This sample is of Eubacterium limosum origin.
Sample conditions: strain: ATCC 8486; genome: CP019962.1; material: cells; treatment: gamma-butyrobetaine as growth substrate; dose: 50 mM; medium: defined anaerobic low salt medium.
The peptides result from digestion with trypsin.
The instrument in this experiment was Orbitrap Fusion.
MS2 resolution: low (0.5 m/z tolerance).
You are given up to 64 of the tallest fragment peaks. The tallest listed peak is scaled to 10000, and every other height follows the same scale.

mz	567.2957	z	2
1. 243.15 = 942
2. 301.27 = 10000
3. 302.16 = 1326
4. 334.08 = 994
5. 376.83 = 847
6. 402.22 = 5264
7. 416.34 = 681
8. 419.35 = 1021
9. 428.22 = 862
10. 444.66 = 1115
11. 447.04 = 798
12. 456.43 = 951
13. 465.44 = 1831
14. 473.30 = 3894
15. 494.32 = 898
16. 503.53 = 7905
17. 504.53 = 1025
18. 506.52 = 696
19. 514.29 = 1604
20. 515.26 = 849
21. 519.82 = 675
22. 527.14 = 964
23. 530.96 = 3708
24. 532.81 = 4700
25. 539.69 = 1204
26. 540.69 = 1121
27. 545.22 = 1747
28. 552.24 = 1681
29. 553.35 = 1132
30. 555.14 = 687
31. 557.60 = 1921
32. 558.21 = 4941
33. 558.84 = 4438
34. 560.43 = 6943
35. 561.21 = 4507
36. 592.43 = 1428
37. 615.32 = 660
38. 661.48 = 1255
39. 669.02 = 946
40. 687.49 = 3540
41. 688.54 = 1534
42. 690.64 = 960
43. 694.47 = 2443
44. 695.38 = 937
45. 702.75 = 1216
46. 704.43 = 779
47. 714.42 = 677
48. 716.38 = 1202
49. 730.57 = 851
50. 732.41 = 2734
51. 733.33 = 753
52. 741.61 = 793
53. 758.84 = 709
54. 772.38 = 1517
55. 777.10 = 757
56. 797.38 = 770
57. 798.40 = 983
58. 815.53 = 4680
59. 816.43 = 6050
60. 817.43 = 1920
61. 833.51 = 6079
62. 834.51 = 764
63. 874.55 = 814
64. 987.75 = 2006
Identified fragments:
- y3 +PGK, 301.27
- y4 +T, 402.22
- y5 +A, 473.30
- y7 +DV, 687.49
- y8 +E, 816.43
- y9^2 +L, 465.44
- b6, 661.48
- b7 +A, 732.41
- b8 +T, 833.51
- b7-H2O, 714.42
- a4, 419.35
- a7, 704.43
- precursor-H2O^2, 558.21
- y7+i, 688.54
- b7+i, 733.33
- y8+i, 817.43
- b8+i, 834.51
Candidate: FGLEDVATPGK (0.99)
Modifications: none
Chemical formula: C51H80N12O17
Calculated mass: 1132.5764 Da
Precursor error: +0.4 ppm
Share of listed intensity explained: 40%